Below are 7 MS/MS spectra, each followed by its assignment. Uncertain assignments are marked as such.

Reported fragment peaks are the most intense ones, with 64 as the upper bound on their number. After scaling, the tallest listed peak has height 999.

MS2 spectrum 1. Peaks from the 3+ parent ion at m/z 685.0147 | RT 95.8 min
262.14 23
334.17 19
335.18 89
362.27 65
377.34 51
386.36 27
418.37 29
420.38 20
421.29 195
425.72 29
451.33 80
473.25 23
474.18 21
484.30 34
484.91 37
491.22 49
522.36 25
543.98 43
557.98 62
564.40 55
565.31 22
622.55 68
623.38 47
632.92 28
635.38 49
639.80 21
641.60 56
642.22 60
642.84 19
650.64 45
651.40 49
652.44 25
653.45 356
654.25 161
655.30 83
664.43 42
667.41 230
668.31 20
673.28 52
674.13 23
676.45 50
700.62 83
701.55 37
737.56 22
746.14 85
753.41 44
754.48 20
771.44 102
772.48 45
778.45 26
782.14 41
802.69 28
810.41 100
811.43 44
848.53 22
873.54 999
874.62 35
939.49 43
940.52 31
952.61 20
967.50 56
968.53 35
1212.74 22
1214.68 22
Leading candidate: [TMTpro]-GPPQSPVFEGVYNN[Deamidated]SR
Match probability: 60%
Not ruled out: [TMTpro]-GPPQSPVFEGVYN[Deamidated]NSR 35%
Peak labels, assuming the first: b(4)-NH3 667.41; y(5) 654.25; b(5) 771.44; y(7) 810.41; b(11)++ 700.62; y(5) isotope 655.30; b(1) 362.27; b(8)++ 557.98; b(7) 967.50; y(4) 491.22; b(5) isotope 772.48; y(7) isotope 811.43; y(9)++ 543.98; y(8) 939.49; b(7) isotope 968.53; y(8) isotope 940.52; y(2) 262.14; y(4)-H2O 473.25; b(4)-NH3 isotope 668.31; a(1) 334.17

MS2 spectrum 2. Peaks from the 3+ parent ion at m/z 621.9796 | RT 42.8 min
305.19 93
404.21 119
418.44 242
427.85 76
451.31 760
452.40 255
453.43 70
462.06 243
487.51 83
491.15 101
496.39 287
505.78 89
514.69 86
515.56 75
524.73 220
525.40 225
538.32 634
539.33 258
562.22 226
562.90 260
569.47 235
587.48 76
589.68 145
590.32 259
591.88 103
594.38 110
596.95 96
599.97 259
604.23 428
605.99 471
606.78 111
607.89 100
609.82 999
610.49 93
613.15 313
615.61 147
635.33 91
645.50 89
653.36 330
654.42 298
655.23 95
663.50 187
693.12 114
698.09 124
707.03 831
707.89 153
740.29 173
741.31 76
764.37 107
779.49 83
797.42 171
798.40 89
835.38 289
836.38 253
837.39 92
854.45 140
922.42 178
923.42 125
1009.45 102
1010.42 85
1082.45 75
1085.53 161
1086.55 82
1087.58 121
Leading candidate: [TMTpro]-ADSDAASSGGSDSK[TMTpro] isolated at M+1
Match probability: 99%
Peak labels: b(13)++ 707.03; y(1) 451.31; y(2) 538.32; b(11)++ 605.99; y(3) 653.36; b(6) 835.38; b(8)-H2O++ 496.39; y(2) isotope 539.33; y(1) isotope 452.40; b(10)++ 562.22; b(12)++ 663.50; b(7) 922.42; y(4) 740.29; y(5) 797.42; y(6) 854.45; b(7) isotope 923.42; b(5) 764.37; b(8) 1009.45; b(11)-H2O++ 596.95; y(3)-H2O 635.33; y(5) isotope 798.40; y(8)++ 514.69; y(4) isotope 741.31; y(6)++ 427.85; y(9)-NH3 1082.45

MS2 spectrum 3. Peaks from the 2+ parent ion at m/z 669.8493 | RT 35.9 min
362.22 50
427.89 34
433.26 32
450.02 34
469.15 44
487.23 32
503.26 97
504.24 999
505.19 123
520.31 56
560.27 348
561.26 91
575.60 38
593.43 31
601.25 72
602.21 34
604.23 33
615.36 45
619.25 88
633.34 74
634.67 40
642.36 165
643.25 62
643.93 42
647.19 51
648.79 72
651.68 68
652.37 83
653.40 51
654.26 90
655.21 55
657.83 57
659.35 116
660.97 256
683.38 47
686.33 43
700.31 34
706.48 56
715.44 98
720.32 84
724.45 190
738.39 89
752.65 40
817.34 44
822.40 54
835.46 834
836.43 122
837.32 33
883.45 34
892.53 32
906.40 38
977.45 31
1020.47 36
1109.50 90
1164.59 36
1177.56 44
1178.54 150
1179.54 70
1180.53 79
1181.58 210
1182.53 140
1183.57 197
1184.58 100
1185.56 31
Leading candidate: [TMTpro]-GASLSN[Deamidated]GQGSR
Match probability: 99%
Peak labels: y(5) 504.24; b(6) 835.46; p-H2O++ 660.97; y(5) isotope 505.19; b(6) isotope 836.43; b(3)-NH3 503.26; y(6) 619.25; b(5) 720.32; b(4) 633.34; y(6)-H2O 601.25; b(3) 520.31; b(1) 362.22; b(4)-H2O 615.36; b(6)-H2O 817.34; y(9) 906.40; b(8) 1020.47; b(10) 1164.59; b(7) 892.53; y(5)-NH3 487.23; b(2) 433.26; y(10) 977.45

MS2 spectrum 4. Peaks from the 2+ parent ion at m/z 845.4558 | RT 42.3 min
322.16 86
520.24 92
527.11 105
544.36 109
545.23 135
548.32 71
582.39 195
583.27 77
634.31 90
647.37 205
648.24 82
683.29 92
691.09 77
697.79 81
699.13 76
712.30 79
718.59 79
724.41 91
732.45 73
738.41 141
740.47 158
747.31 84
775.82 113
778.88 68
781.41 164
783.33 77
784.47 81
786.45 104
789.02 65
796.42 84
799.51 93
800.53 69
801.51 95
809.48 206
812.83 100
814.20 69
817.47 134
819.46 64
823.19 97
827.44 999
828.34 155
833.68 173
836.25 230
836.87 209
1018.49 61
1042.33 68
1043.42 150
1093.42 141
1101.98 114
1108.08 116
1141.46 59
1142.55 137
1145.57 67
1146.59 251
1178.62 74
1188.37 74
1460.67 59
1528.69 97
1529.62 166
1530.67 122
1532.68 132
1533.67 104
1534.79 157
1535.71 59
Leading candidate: [TMTpro]-GSVVAQGNGAPASNR isolated at M+1
Match probability: 70%
Peak labels: p-H2O++ 836.25; b(4) 647.37; y(5) 544.36; y(8) 786.45; a(3) 520.24; b(4) isotope 648.24; b(5) 718.59; b(3) 548.32; y(11) 1042.33; b(10) 1145.57; y(12) 1141.46

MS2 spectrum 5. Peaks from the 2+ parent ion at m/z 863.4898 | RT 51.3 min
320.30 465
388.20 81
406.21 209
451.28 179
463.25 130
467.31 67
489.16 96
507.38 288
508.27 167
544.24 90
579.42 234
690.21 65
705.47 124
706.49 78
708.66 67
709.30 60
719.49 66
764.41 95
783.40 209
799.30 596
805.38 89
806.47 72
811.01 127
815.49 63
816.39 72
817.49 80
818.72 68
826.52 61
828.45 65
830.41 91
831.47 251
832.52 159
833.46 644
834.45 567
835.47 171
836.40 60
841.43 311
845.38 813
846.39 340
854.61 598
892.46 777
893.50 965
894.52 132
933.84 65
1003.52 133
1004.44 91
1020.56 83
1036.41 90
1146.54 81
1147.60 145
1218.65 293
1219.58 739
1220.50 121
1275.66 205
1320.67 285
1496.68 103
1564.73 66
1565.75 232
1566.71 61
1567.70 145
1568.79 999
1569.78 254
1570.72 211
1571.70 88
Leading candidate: [TMTpro]-TTPTQPSEQK[TMTpro] isolated at M+1
Match probability: 99%
Peak labels: y(5) 892.46; b(5) 833.46; y(8) 1218.65; b(2) 507.38; y(2) 579.42; b(1) 406.21; y(1) 451.28; y(6)-NH3 1003.52; b(4) 705.47; b(2)-H2O 489.16; y(6)-NH3 isotope 1004.44; y(6) 1020.56; b(8) 1146.54; b(5)-NH3 816.39; b(5)-H2O 815.49

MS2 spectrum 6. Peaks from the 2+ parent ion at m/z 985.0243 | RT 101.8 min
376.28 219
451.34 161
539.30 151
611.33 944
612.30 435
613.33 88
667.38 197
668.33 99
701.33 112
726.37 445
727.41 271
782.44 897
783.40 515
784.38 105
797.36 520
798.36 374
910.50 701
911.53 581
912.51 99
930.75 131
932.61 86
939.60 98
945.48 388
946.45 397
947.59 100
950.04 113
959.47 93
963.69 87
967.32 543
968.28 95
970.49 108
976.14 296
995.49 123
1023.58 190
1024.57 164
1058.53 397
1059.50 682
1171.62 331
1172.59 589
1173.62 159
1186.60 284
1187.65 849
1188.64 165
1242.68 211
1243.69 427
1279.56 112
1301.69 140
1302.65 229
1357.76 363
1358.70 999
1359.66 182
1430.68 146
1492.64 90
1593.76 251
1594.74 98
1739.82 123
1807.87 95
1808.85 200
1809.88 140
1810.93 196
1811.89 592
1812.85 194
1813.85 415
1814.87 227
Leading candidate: [TMTpro]-AYQDYILADC[Carbamidomethyl]K[TMTpro] isolated at M+1
Match probability: 99%
Peak labels: y(2) 611.33; b(4) 782.44; y(5) 910.50; y(4) 797.36; b(4) isotope 783.40; y(3) 726.37; y(2) isotope 612.30; b(6) 1058.53; b(5) 945.48; b(9) 1357.76; b(7) 1171.62; y(7) 1186.60; y(3) isotope 727.41; b(1) 376.28; b(8) 1242.68; b(3) 667.38; y(6) 1023.58; y(1) 451.34; b(2) 539.30; y(8) 1301.69; b(3) isotope 668.33

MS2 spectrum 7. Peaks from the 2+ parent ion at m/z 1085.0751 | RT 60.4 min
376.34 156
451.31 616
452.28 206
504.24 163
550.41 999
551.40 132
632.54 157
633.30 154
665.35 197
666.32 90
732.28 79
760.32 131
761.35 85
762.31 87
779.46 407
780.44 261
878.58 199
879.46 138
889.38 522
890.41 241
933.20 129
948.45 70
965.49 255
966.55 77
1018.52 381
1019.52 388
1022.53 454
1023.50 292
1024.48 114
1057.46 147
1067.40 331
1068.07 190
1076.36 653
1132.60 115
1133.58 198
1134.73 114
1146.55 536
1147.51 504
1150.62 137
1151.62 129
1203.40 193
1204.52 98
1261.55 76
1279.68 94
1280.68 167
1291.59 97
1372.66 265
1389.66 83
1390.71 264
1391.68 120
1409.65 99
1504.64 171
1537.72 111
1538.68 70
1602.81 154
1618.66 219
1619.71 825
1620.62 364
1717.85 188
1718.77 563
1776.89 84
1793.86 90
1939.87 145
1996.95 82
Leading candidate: [TMTpro]-AQQQEEQ[Deamidated]GSVNDVK[TMTpro]
Match probability: 70%
Not ruled out: [TMTpro]-AQQQ[Deamidated]EEQGSVNDVK[TMTpro] 10%
Peak labels, assuming the first: y(2) 550.41; b(12) 1619.71; p-H2O++ 1076.36; y(1) 451.31; b(13) 1718.77; b(5) 889.38; y(7) 1022.53; y(4) 779.46; b(6) 1018.52; b(12) isotope 1620.62; y(7) isotope 1023.50; b(10)-H2O 1372.66; b(10) 1390.71; y(4) isotope 780.44; y(6) 965.49; b(5) isotope 890.41; y(1) isotope 452.28; y(5) 878.58; y(8)-H2O 1133.58; y(3) 665.35; b(11) 1504.64; y(9) 1280.68; b(2) 504.24; b(1) 376.34; y(5) isotope 879.46; y(2) isotope 551.40; b(4) 760.32; y(8) 1151.62; y(8)-H2O isotope 1134.73; y(11) 1537.72; y(10) 1409.65; b(9) 1291.59; y(13) 1793.86; y(3) isotope 666.32; y(4)-NH3 762.31; y(13)-NH3 1776.89; a(4) 732.28; y(6) isotope 966.55; y(11) isotope 1538.68; y(6)-NH3 948.45

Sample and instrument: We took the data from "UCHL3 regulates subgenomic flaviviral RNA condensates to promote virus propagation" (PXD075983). The sample originates from Homo sapiens. Biotin-labelled proteins captured on streptavidin magnetic beads, eluted by boiling, digested, TMT labelled, peptides fractionated; LC-MS/MS on Q Exactive Orbitrap. The sample: strain: HEK293; material: streptavidin pulldown of cell lysate; extract: biotinylated proteins (BASU proximity labelling, streptavidin enrichment); mixed conditions: ZIKV sfRNA-BoxB or control RNA motif, Zika virus or mock infection. Protease: trypsin. For these measurements the instrument was Q Exactive HF and fragmentation was done by CID. Fragment masses are of low resolution, good to about 0.5 m/z.